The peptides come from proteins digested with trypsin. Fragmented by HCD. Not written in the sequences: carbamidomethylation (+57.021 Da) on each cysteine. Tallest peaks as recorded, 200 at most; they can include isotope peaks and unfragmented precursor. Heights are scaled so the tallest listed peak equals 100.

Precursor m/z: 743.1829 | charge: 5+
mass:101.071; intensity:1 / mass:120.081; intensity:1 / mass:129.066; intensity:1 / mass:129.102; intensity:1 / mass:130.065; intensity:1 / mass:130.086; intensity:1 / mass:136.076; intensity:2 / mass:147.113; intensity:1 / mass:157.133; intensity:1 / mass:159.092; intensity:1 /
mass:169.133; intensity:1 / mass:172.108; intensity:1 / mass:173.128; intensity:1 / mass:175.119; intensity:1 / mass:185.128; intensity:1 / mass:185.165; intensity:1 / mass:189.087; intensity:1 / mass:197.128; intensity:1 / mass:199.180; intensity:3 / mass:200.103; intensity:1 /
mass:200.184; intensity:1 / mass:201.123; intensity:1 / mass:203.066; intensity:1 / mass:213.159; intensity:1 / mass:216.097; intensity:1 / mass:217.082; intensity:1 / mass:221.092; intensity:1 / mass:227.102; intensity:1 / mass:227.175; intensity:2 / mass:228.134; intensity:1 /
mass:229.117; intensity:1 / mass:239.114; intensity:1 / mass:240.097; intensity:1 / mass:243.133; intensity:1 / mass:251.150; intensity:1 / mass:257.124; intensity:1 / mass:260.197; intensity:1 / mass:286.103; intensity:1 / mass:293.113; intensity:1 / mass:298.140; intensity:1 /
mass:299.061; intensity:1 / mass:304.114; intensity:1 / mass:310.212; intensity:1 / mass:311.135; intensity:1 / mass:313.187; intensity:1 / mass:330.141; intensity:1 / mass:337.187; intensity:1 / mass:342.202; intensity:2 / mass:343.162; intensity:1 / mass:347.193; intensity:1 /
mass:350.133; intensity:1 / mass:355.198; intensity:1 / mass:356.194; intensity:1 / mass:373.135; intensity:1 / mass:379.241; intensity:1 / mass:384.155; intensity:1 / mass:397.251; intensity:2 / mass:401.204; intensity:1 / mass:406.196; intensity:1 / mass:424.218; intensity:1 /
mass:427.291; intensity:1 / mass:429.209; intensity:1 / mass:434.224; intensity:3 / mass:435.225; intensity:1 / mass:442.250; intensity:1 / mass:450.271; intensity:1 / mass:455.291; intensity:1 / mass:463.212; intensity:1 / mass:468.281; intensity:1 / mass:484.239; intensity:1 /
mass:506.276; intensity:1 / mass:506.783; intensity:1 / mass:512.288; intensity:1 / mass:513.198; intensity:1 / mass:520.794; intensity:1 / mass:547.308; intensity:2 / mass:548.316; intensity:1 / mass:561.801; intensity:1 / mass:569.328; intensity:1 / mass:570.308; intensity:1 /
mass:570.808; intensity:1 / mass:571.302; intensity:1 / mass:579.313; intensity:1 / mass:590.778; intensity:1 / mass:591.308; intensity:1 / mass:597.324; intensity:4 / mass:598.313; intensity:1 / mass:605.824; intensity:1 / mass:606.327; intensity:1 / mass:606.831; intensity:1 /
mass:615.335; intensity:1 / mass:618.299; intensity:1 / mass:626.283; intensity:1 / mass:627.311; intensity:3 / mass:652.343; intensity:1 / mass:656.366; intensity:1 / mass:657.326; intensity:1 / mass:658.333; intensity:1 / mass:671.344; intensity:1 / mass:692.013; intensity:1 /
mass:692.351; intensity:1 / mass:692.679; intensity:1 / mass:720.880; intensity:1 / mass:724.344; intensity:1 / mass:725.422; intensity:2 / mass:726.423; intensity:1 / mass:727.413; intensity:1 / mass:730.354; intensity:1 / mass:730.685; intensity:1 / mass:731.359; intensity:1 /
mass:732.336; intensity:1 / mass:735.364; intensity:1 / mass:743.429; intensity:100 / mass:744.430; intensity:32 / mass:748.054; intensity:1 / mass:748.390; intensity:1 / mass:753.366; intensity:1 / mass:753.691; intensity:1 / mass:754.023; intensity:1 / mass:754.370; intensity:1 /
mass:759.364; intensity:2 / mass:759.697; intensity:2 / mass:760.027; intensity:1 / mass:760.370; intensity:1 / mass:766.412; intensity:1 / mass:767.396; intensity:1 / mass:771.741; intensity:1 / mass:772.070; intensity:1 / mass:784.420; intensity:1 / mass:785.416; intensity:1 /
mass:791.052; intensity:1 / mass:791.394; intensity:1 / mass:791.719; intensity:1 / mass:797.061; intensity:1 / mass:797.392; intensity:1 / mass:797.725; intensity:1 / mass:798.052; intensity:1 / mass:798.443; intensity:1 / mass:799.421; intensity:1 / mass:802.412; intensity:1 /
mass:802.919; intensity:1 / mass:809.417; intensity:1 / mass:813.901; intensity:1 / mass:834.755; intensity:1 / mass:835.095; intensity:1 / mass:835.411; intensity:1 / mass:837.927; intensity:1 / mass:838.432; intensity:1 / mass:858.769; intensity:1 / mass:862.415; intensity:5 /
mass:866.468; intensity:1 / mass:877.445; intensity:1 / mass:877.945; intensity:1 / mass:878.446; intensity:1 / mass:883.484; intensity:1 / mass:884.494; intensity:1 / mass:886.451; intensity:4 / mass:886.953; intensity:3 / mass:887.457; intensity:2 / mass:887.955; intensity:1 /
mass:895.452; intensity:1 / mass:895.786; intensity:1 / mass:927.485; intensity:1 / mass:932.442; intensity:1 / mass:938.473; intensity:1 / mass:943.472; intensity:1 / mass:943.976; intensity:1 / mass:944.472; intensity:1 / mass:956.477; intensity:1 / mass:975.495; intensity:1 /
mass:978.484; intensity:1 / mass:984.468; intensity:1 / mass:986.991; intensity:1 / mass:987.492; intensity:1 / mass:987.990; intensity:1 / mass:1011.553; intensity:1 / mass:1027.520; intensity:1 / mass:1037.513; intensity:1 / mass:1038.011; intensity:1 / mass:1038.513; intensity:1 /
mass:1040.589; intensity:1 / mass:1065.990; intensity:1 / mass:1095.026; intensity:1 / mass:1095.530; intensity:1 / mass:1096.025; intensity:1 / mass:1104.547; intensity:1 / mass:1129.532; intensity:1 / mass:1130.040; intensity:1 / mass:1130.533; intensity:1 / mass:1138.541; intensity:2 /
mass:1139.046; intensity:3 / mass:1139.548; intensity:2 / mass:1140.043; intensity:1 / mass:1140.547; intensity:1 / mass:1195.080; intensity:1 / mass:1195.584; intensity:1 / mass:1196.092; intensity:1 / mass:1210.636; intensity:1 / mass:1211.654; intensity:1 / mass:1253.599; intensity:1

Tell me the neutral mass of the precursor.
From (m/z − 1.00728) × 5 we get 3710.878 Da.

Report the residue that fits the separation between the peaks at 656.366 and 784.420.
Taking the difference yields 128.054, in agreement with glutamine (Q), residue mass 128.059.

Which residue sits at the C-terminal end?
K, lysine.

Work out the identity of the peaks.
  147.113 y1 +K
  260.197 y2 +L
  397.251 y3 +H
  512.288 y4 +D
  727.413 y6 +SK
  798.443 y7 +A
  927.485 y8 +E
  520.794 y9++ +I
  720.880 y12++ +RED
  802.412 y13++ +Y
  837.927 y14++ +A
  886.451 y15++ +P
  591.308 y15+++
  943.472 y16++ +N
  986.991 y17++ +S
  1037.513 y18++ +T
  692.013 y18+++
  1095.026 y19++ +D
  730.354 y19+++
  1138.541 y20++ +S
  759.364 y20+++
  1195.080 y21++ +L
  797.061 y21+++
  834.755 y22+++ +L
  227.175 b2 +IL
  342.202 b3 +D
  455.291 b4 +I
  569.328 b5 +N
  656.366 b6 +S
  784.420 b7 +Q
  883.484 b8 +V
  1011.553 b9 +Q
  1210.636 b11 +QA
  129.102 y1-H2O
  130.086 y1-NH3
  355.198 y6-H2O++
  877.445 y15-H2O++
  978.484 y17-NH3++
  1129.532 y20-H2O++
  766.412 b7-H2O
  767.396 b7-NH3
  866.468 b8-NH3
  199.180 a2
  427.291 a4
  286.103 SDT-H2O internal
  304.114 SDT internal
  313.187 QAL internal
  330.141 NSQ internal
  343.162 DIN internal
  356.194 QVQ internal
  401.204 IEAS internal
  429.209 NSQV internal
  101.071 imm(Q)
  136.076 imm(Y)
  200.184 a2 isotope
  692.351 y18+++ isotope
  692.679 y18+++ 2nd isotope
  730.685 y19+++ isotope
  759.697 y20+++ isotope
  760.027 y20+++ 2nd isotope
  797.392 y21+++ isotope
  797.725 y21+++ 2nd isotope
  802.919 y13++ isotope
  835.095 y22+++ isotope
  838.432 y14++ isotope
  877.945 y15-H2O++ isotope
  878.446 y15-H2O++ 2nd isotope
  884.494 b8 isotope
  886.953 y15++ isotope
  887.457 y15++ 2nd isotope
  887.955 y15++ 3rd isotope
  943.976 y16++ isotope
  944.472 y16++ 2nd isotope
  987.492 y17++ isotope
  987.990 y17++ 2nd isotope
  1038.011 y18++ isotope
  1038.513 y18++ 2nd isotope
  1095.530 y19++ isotope
  1096.025 y19++ 2nd isotope
  1130.040 y20-H2O++ isotope
  1130.533 y20-H2O++ 2nd isotope
  1139.046 y20++ isotope
  1139.548 y20++ 2nd isotope
  1140.043 y20++ 3rd isotope
  1195.584 y21++ isotope
  1196.092 y21++ 2nd isotope

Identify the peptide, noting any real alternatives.
ILDINSQVQQALLSDTSNPAYREDIEASKDHLK - 99%

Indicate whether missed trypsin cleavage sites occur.
2 missed, following R22 and K29.

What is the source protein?
Sperm equatorial segment protein 1 (SPESP1, Q6UW49), residues 230 to 262.